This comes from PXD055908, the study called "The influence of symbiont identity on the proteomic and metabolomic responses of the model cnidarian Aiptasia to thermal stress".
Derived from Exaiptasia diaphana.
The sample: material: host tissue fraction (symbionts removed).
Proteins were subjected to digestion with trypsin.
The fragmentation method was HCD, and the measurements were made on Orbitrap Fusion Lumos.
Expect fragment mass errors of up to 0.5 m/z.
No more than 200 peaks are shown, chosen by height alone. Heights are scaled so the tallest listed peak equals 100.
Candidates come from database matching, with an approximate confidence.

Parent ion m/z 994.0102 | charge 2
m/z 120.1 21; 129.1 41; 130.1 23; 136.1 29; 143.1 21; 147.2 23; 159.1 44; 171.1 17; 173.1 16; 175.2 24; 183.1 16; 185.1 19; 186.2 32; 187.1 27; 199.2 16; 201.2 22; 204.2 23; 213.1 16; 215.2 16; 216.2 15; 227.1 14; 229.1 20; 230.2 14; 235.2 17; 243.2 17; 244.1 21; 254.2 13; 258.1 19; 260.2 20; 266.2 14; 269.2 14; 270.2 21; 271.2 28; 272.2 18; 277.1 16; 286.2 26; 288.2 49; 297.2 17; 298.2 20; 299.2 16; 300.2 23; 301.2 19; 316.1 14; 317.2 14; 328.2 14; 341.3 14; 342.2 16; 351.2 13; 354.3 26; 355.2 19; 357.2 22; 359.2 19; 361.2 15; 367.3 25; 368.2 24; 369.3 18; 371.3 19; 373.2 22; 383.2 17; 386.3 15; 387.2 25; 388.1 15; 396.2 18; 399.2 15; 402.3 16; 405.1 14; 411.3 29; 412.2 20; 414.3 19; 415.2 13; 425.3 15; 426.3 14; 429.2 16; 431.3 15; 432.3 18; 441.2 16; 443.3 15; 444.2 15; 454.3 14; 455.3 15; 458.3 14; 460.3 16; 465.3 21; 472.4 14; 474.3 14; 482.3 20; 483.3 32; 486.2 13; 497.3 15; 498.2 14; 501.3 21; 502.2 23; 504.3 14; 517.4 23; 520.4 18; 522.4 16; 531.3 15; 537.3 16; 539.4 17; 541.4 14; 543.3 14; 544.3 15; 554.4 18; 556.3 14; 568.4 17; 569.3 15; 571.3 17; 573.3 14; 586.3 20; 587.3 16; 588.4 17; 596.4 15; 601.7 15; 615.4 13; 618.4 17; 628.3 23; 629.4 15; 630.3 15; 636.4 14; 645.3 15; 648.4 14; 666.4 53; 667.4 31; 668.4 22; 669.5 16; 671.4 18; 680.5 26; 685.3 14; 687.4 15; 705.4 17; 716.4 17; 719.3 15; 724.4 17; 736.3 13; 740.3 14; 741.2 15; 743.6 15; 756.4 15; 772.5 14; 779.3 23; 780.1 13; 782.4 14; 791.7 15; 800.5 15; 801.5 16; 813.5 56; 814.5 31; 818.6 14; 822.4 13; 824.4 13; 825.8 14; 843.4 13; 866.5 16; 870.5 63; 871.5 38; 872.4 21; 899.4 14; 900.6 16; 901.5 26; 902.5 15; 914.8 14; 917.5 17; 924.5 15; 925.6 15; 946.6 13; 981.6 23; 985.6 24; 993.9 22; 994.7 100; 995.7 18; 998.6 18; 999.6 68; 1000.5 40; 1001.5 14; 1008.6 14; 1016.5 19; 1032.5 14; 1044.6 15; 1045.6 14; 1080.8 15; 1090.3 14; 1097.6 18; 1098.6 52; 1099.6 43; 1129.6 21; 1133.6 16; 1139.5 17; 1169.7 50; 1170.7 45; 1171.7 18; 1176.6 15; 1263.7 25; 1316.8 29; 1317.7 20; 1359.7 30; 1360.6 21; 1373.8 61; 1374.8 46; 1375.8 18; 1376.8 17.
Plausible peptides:
  GAGIDSLGFAVEGPAQAE(+57.02)IK (likely)
Neutral mass: 1986.006 Da
Peaks accounted for:
m/z 147.2: y1
m/z 260.2: y2
m/z 517.4: y4
m/z 645.3: y5
m/z 716.4: y6
m/z 813.5: y7
m/z 870.5: y8
m/z 999.6: y9
m/z 1098.6: y10
m/z 1169.7: y11
m/z 1316.8: y12
m/z 1373.8: y13
m/z 901.5: y17++
m/z 129.1: b2
m/z 186.2: b3
m/z 299.2: b4
m/z 414.3: b5
m/z 501.3: b6
m/z 671.4: b8
m/z 396.2: b5-H2O
m/z 483.3: b6-H2O
m/z 596.4: b7-H2O
m/z 800.5: b9-H2O
m/z 386.3: a5
m/z 120.1: imm F
m/z 814.5: y7 M+1
m/z 871.5: y8 M+1
m/z 1000.5: y9 M+1
m/z 1099.6: y10 M+1
m/z 1170.7: y11 M+1
m/z 1317.7: y12 M+1
m/z 1374.8: y13 M+1